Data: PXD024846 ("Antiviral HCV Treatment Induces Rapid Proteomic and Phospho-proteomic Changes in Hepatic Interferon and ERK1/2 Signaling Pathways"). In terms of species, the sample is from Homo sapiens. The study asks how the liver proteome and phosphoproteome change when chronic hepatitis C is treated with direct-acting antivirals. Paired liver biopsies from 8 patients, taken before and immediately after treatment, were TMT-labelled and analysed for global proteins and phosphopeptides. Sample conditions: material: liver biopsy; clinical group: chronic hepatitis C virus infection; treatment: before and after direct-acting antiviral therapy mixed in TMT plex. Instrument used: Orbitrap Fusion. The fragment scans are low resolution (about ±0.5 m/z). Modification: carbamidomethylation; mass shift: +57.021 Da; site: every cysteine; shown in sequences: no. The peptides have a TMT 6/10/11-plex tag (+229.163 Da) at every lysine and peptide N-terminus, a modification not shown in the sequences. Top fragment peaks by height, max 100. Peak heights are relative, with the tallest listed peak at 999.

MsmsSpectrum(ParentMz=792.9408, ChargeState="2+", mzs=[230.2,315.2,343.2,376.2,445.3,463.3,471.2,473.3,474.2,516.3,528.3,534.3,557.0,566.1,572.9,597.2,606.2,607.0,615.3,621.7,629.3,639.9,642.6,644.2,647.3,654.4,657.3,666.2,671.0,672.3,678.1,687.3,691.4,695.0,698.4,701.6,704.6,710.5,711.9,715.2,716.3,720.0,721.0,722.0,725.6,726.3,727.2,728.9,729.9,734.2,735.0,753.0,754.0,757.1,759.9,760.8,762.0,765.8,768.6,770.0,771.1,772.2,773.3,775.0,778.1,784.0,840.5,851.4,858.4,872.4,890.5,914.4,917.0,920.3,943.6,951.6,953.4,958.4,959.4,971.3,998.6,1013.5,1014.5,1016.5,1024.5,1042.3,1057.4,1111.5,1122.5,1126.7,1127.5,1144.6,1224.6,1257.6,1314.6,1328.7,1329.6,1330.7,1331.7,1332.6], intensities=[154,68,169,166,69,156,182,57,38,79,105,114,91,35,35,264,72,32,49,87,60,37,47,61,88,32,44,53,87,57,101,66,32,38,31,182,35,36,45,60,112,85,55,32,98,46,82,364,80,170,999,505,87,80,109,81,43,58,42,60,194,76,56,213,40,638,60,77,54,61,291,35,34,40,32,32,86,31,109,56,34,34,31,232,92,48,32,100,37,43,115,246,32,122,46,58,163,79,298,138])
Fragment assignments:
| m/z | ion |
|---|---|
| 376.2 | y_1 +K |
| 463.3 | y_2 +S |
| 534.3 | y_3 +A |
| 647.3 | y_4 +L |
| 890.5 | y_7 +GVS |
| 621.7 | y_10++ +QGS[Phospho] |
| 343.2 | b_1 +L |
| 471.2 | b_2 +Q |
| 528.3 | b_3 +G |
| 851.4 | b_6 +S[Phospho]GV |
| 1122.5 | b_9 +SLA |
| 445.3 | y_2-H2O |
| 516.3 | y_3-H2O |
| 629.3 | y_4-H2O |
| 872.4 | y_7-H2O |
| 959.4 | y_8-H3PO4 |
| 1016.5 | y_9-H3PO4 |
| 1144.6 | y_10-H3PO4 |
| 1224.6 | y_10-H2O |
| 597.2 | b_4-H3PO4 |
| 654.4 | b_5-H3PO4 |
| 734.2 | b_5-H2O |
| 840.5 | b_7-H3PO4 |
| 920.3 | b_7-H2O |
| 953.4 | b_8-H3PO4 |
| 1024.5 | b_9-H3PO4 |
| 1111.5 | b_10-H3PO4 |
| 315.2 | a_1 |
| 784.0 | precursor-H2O++ |
What it could be: {"LQGS[Phospho]GVSLASK": "fair, 80%", "LQGSGVS[Phospho]LASK": "speculative, 15%"}
The doubt is over which residue is modified.
Taxon: Homo sapiens